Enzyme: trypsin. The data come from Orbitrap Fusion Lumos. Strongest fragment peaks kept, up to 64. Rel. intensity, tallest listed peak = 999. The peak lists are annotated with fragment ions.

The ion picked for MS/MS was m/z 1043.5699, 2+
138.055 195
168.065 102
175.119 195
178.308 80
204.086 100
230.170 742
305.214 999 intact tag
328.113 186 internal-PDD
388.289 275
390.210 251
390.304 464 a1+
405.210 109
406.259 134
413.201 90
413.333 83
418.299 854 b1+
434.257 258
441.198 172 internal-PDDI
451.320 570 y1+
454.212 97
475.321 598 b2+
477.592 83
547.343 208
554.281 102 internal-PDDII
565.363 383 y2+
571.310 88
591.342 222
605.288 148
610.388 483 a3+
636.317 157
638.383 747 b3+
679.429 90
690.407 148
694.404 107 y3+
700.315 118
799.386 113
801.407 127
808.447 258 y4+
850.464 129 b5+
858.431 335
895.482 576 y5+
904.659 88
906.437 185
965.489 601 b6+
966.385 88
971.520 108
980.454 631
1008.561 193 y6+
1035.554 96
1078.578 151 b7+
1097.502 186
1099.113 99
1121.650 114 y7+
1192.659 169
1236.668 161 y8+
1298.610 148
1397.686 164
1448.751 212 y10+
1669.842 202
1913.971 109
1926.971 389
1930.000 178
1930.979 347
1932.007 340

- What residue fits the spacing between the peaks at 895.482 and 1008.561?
  Here the gap is 113.079, a match for leucine or isoleucine (L/I) with its residue mass of 113.084.

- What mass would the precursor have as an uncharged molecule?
  From (m/z − 1.00728) × 2 we get 2085.125 Da.

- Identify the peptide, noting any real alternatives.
  1. (tmtpro)-IGYPDDIISNENK(tmtpro) | 0.99

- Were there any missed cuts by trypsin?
  Missed sites: 0.

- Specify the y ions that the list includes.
  y1, y2, y3, y4, y5, y6, y7, y8 and y10.

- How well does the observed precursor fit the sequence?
  Against the calculated m/z of 1043.5692, the error is +0.6 ppm.